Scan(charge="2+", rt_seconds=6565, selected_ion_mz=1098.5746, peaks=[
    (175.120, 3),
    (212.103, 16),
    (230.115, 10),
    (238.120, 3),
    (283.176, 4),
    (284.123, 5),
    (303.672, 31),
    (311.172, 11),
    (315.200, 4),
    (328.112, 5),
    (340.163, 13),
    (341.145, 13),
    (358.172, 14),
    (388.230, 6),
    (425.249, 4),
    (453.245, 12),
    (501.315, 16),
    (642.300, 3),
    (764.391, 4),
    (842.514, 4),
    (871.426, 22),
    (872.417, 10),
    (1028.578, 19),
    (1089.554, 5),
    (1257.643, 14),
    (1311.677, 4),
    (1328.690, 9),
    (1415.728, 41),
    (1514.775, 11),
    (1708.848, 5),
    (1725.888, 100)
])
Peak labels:
ion	m/z
y1	175.120
y3	388.230
y4	501.315
y7	842.514
y8	1028.578
y10	1257.643
y11	1328.690
y12	1415.728
y13	1514.775
y15	1725.888
b2	230.115
b4	358.172
y11-17	1311.677
y15-17	1708.848
b2-18	212.103
b3-17	284.123
b4-18	340.163
b4-17	341.145
b5-18	453.245
b8-17	764.391
precursor-18^2+	1089.554
int. PNV	311.172
Call: QTAGLPNVSANDWELVLVNR, 99%
Modified residues: none
Precursor mass error: +0.5 ppm
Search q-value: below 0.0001
Observed mass: 2195.135 Da
Order not fixed by the main ion series: Q1-T2, A3-G4, P6-N7, N11-D12, E14-V16, V18-N19

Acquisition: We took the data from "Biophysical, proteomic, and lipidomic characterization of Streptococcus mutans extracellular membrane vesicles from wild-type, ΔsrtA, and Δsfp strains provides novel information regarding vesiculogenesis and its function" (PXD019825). The sample is from Streptococcus mutans serotype C. Proteins were subjected to digestion with trypsin. For these measurements the instrument was Q Exactive HF.